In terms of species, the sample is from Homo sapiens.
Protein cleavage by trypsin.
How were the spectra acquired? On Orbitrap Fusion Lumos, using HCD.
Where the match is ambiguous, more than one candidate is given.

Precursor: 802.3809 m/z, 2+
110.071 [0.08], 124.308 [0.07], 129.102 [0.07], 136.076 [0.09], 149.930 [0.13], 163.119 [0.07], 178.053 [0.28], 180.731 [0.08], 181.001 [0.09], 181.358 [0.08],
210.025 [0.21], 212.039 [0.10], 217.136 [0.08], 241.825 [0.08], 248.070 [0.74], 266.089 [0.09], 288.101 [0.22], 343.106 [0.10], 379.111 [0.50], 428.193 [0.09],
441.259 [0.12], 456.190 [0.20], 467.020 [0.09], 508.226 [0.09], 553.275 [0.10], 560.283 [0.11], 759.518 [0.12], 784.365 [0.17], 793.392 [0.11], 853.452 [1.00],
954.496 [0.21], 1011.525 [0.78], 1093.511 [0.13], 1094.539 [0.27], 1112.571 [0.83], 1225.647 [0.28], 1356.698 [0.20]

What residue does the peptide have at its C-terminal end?
K, lysine.

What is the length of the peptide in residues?
15 residues in total.

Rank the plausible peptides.
SC(cam)MLTGTPESVQSAK(+8), probability 0.99

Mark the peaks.
248.070  b2
379.111  b3
441.259  y4
853.452  y8
954.496  y9
1011.525  y10
1094.539  y11-H2O
1112.571  y11
1225.647  y12
1356.698  y13

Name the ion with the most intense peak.
For m/z 853.452, the assignment is y8: the last 8 residues (PESVQSAK), charge 1+.